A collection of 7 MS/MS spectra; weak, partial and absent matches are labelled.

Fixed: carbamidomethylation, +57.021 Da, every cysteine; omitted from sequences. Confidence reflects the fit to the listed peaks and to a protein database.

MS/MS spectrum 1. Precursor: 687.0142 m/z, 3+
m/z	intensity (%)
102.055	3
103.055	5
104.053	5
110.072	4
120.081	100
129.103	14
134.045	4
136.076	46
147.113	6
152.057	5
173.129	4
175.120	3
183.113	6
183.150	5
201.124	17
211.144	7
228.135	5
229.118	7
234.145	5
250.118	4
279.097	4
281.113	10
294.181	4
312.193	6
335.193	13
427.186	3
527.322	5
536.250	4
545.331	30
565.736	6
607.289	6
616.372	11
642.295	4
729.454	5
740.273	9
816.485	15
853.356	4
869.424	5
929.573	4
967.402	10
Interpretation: NRSS(+79.97)TNLNYLSLAPLTSK (prob. 0.45); alternatively NRS(+79.97)STNLNYLSLAPLTSK (prob. 0.35); alternatively NRSST(+79.97)NLNYLSLAPLTSK (prob. 0.20)
Localization is not certain.
Fragment assignments (best match):
imm(Y) 136.076
y5 545.331
int(LS) 201.124
y8 816.485
y1-H2O 129.103
y3 335.193
y6 616.372
b8 967.402
b6 740.273
int(PL) 211.144
y1 147.113
int(PLT) 312.193
b9++ 565.736
int(LS-H2O) 183.113
int(PL-CO) 183.150
y7 729.454
b8-H3PO4 869.424
y2 234.145
int(NL) 228.135
y5-H2O 527.322
b6-H3PO4 642.295
y9 929.573
b7 853.356
int(PLT-H2O) 294.181
int(LS-CO) 173.129
b7++ 427.186

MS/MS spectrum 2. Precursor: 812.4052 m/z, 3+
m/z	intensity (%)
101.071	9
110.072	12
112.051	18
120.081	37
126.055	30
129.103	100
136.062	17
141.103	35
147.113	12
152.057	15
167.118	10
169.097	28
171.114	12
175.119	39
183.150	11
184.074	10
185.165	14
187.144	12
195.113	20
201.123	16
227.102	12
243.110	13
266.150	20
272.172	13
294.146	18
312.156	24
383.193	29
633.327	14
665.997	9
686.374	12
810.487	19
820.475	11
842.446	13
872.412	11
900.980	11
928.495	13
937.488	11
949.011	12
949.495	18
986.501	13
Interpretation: (-17.03)-QTVAVTAPSQPPHHT(+79.97)PPRPTPR (prob. 0.80); alternatively (-17.03)-QTVAVTAPSQPPHHTPPRPT(+79.97)PR (prob. 0.05)
Localization is not certain.
Fragment assignments (best match):
y1 175.119
b4 383.193
b3 312.156
b3-H2O 294.146
y15-H3PO4++ 842.446
y17-H3PO4++ 928.495
y2 272.172
imm(H) 110.072
y12-H3PO4++ 686.374
y7 820.475
imm(Q) 101.071

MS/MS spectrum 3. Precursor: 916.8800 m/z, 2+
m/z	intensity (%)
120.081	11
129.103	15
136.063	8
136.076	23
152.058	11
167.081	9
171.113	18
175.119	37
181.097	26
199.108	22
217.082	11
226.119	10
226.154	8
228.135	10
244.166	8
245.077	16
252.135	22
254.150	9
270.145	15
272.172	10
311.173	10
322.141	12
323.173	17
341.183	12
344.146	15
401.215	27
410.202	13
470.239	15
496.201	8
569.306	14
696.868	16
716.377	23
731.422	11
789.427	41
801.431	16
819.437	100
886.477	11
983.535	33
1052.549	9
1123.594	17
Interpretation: DEPTAAS(+79.97)PGLFVS(+79.97)PER (prob. 0.80); alternatively DEPT(+79.97)AASPGLFVS(+79.97)PER (prob. 0.15)
Localization is not certain.
Fragment assignments (best match):
y1 175.119
y9-H3PO4 983.535
y3 401.215
y6-H3PO4 716.377
int(PTA-H2O) 252.135
b2 245.077
int(PTA) 270.145
y4-H3PO4 470.239
y5-H3PO4 569.306
int(PTAA) 341.183
imm(F) 120.081
y8-H3PO4 886.477
a2 217.082
b5-H2O 496.201

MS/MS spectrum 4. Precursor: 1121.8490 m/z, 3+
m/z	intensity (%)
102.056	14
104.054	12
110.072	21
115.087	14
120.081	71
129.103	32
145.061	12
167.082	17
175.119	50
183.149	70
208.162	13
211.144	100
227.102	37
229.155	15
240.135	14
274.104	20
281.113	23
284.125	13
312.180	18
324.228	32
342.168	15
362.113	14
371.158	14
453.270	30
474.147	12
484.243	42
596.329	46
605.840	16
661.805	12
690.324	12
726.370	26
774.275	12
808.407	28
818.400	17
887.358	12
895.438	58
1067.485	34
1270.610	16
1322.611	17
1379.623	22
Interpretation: SGEPLIEPPS(+79.97)PEGEILGAMGPSAGDSPDANVHR (prob. 0.90)
Error: +3.7 ppm
Fragment assignments:
int(PL) 211.144
int(PL-CO) 183.149
y8 895.438
y1 175.119
y5 596.329
b5 484.243
int(EP) 227.102
y10 1067.485
int(PLI) 324.228
int(EPLI) 453.270
y7 808.407
b7 726.370
y14 1379.623
imm(H) 110.072
b3 274.104
y2 312.180
y13 1322.611
y26-H3PO4++ 1270.610
imm(E) 102.056
int(PPS(+79.97)) 362.113
b4 371.158
int(GEP) 284.125
y13++ 661.805
imm(M) 104.054
b2 145.061
y14++ 690.324

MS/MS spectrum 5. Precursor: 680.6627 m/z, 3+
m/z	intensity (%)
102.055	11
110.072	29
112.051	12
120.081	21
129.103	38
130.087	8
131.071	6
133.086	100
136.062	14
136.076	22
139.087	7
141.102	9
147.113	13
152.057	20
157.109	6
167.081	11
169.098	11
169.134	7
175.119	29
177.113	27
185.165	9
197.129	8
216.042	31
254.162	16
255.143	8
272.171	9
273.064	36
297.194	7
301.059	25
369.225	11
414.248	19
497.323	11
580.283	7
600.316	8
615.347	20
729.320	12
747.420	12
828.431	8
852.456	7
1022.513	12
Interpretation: RPPPPS(+79.97)PEIS(+79.97)PLDKPPR (prob. 0.90)
Error: +1.0 ppm
Fragment assignments:
y1 175.119
b2 254.162
y4 497.323
y3 369.225
imm(E) 102.055
y2 272.171
y2-NH3 255.143
y1-H2O 157.109

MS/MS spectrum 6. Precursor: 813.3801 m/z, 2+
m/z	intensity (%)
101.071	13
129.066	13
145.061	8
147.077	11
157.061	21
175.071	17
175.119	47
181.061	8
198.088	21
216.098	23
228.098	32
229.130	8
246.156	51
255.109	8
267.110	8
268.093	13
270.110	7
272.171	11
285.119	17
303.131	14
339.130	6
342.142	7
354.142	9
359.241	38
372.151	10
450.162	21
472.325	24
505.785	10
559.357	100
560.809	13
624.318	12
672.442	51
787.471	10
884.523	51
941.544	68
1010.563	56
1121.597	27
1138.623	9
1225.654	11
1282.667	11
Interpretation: SSAGSQS(+79.97)GPDISLLAR (prob. 0.99)
Error: -0.1 ppm
Fragment assignments:
y5 559.357
y9 941.544
y10-H3PO4 1010.563
y8 884.523
y2 246.156
y6 672.442
y1 175.119
y3 359.241
b3-H2O 228.098
y4 472.325
int(SQ) 216.098
b2-H2O 157.061
int(SQ-H2O) 198.088
b2 175.071
b4-H2O 285.119
b4 303.131
imm(Q) 101.071
int(AG) 129.066
y13-H3PO4 1282.667
a2 147.077
y12-H3PO4 1225.654
y7 787.471
y10-H3PO4++ 505.785
b5-H2O 372.151
y11-H3PO4 1138.623
int(GS) 145.061
y2-NH3 229.130
int(GPD) 270.110

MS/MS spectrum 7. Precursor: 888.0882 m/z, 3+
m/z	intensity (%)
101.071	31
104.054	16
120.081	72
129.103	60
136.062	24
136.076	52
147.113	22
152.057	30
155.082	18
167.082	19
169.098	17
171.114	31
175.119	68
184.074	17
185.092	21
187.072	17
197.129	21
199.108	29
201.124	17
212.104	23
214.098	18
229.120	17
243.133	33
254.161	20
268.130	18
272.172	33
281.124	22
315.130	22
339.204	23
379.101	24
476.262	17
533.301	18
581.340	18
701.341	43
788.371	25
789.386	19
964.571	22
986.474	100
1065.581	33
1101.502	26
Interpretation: GIIEVSVPNS(+79.97)PTTSVDPTSPEWNR (prob. 0.40); alternatively GIIEVS(+79.97)VPNSPTTSVDPTSPEWNR (prob. 0.15); alternatively GIIEVSVPNSPTTS(+79.97)VDPTSPEWNR (prob. 0.15); alternatively GIIEVSVPNSPTT(+79.97)SVDPTSPEWNR (prob. 0.05)
Localization is not certain.
Fragment assignments (best match):
y8 986.474
y1 175.119
y5 701.341
b2 171.114
y9 1101.502
y6 788.371
int(PNS(+79.97)) 379.101

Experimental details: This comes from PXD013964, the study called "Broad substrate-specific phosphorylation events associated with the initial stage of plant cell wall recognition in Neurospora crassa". This sample is of Neurospora crassa origin. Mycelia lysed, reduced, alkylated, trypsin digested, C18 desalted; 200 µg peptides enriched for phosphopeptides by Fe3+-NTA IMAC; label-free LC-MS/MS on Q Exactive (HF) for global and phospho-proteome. Digested with trypsin.